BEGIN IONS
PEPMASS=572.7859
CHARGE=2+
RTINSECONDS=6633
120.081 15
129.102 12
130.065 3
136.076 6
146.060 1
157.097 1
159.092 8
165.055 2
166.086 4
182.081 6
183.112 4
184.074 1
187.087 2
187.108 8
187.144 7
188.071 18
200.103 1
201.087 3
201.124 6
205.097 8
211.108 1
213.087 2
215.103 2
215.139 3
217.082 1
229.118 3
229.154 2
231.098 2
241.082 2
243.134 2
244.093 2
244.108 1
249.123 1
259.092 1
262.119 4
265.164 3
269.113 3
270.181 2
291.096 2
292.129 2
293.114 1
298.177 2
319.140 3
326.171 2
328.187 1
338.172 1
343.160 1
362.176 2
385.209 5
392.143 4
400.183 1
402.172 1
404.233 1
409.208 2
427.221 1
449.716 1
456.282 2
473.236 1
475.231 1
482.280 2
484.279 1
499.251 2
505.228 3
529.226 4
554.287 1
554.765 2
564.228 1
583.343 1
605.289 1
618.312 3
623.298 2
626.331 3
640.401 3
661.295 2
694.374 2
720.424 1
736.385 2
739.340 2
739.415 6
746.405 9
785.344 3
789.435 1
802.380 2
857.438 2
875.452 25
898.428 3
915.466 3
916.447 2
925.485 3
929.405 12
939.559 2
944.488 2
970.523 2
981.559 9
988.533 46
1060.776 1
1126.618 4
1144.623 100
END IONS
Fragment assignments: immonium W at 159.092, y1-H2O at 187.087, a2 at 187.108, y1 at 205.097, b2 at 215.103, y2-H2O at 244.108, y2 at 262.119, y3 at 319.140, b3 at 328.187, b4 at 385.209, a5 at 456.282, y5 at 475.231, b5 at 484.279, y7 at 661.295
Top hit: DVLGVADGVGGW
Posterior probability: 0.90
PTMs: none; Elemental formula: C51H77N13O17; Calculated monoisotopic mass: 1143.5560 Da; Error: +1.1 ppm; Explained intensity: 10%; Cleavages seen: 8 of 11; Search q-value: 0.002; Protein match: Protein phosphatase PTC7 homolog (PPTC7, Q8NI37); Position in protein: 72-83; Taxon: Homo sapiens

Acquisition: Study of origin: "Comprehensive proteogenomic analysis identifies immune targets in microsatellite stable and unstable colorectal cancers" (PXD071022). Organism: Homo sapiens. Sample details: material: primary tumor tissue (large intestine); clinical group: colorectal adenocarcinoma; extract: HLA class I peptides (W6/32 immunoprecipitation). Protease: none. Which instrument? Orbitrap Ascend.